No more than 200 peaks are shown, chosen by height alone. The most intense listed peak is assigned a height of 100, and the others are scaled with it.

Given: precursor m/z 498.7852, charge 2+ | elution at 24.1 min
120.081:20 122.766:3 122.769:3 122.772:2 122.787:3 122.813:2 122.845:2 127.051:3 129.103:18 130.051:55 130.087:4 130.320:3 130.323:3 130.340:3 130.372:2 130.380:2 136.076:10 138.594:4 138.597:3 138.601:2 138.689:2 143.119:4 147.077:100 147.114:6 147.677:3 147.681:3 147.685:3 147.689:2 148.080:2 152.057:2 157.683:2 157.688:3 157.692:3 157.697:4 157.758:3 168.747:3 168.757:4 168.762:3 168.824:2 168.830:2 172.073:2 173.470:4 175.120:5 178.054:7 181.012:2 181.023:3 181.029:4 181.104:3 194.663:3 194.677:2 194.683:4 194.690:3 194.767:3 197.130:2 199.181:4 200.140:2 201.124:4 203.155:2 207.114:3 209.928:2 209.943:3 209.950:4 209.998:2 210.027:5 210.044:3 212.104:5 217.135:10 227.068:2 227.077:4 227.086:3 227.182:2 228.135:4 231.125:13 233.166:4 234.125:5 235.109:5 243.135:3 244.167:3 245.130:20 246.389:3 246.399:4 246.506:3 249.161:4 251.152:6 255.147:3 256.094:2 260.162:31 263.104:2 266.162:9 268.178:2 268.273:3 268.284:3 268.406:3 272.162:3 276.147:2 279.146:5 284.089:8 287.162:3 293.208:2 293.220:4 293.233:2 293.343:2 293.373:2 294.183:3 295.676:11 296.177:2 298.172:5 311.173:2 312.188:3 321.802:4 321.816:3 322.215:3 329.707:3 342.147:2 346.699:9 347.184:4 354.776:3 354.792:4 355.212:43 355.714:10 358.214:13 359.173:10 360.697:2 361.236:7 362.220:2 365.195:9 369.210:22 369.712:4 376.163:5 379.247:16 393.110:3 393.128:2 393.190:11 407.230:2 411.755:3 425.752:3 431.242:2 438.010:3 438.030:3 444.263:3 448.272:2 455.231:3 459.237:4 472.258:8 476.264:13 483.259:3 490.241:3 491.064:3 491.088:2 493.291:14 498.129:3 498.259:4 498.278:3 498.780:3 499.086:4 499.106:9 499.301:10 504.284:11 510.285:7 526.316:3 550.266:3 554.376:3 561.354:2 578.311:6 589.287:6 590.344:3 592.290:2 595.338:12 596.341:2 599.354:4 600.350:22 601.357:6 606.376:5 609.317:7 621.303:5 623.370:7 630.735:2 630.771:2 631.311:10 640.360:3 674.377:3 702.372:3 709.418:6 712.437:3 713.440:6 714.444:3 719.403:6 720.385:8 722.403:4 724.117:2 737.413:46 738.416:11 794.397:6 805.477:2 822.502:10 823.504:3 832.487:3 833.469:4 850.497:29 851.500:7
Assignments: 147.077 (y1); 260.162 (y2); 407.230 (y3); 504.284 (y4); 266.162 (b2); 379.247 (b3); 493.291 (b4); 590.344 (b5); 295.676 (b5 2+); 737.413 (b6); 369.210 (b6 2+); 850.497 (b7); 425.752 (b7 2+); 130.051 (y1-NH3); 243.135 (y2-NH3); 361.236 (b3-H2O); 362.220 (b3-NH3); 476.264 (b4-NH3); 287.162 (b5-NH3 2+); 719.403 (b6-H2O); 720.385 (b6-NH3); 360.697 (b6-NH3 2+); 832.487 (b7-H2O); 833.469 (b7-NH3); 709.418 (a6); 822.502 (a7); 200.140 (int. LN-CO); 212.104 (int. NP); 217.135 (int. PF-CO); 228.135 (int. LN); 245.130 (int. PF); 251.152 (int. HL); 358.214 (int. PFI); 359.173 (int. NPF); 365.195 (int. HLN); 472.258 (int. LNPF); 120.081 (Imm-F); 296.177 (b5 2+ isotope); 369.712 (b6 2+ isotope); 738.416 (b6 isotope); 823.504 (a7 isotope); 851.500 (b7 isotope)
Proposed peptide: KHLNPFIQ
Probability: 0.99
Other possibilities: none
Modifications: none; Molecular formula: C47H73N13O11; Precursor mass error: +0.6 ppm; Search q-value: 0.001; Source protein: DNA-directed RNA polymerase subunit alpha (rpoA, Q1Q168); Species: Kuenenia stuttgartiensis; Measured neutral mass: 995.556 Da

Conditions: Sample origin: Candidatus Kuenenia stuttgartensis. Sample details: run type: fraction series; strain: CSTR1; material: cell extract; extract: size exclusion fraction F4 (0.5 mL); fraction: F4. The enzyme used for digestion was trypsin. Fragmentation by HCD; spectra measured on Orbitrap Fusion.